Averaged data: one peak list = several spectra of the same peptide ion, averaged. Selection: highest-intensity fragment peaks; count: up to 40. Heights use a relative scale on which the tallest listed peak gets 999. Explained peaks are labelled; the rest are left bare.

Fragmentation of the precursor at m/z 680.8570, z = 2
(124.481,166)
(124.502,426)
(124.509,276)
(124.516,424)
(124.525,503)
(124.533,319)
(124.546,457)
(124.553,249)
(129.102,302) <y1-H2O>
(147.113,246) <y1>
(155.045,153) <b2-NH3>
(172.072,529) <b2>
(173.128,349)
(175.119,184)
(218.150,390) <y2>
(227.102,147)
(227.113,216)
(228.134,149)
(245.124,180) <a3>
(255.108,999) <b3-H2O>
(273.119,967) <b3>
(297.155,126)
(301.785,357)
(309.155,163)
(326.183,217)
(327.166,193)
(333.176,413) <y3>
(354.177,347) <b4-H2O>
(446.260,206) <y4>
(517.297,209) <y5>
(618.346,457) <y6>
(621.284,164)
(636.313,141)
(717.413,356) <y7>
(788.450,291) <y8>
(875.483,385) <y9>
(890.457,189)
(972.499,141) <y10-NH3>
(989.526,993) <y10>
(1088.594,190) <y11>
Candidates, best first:
  GNTVNSAVTAIDAK, confident, 99%
Modified residues: none
Elemental formula: C56H97N17O22
Calculated mass: 1359.6994 Da
Bonds covered: 12 of 13
Protein: Uncharacterized protein YncE (yncE, P76116)
Location: 106-119
Protein's organism: Escherichia coli
Order taken from the database: G1-N2

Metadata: The sample analysed here came from Escherichia coli. The data were collected using HCD fragmentation.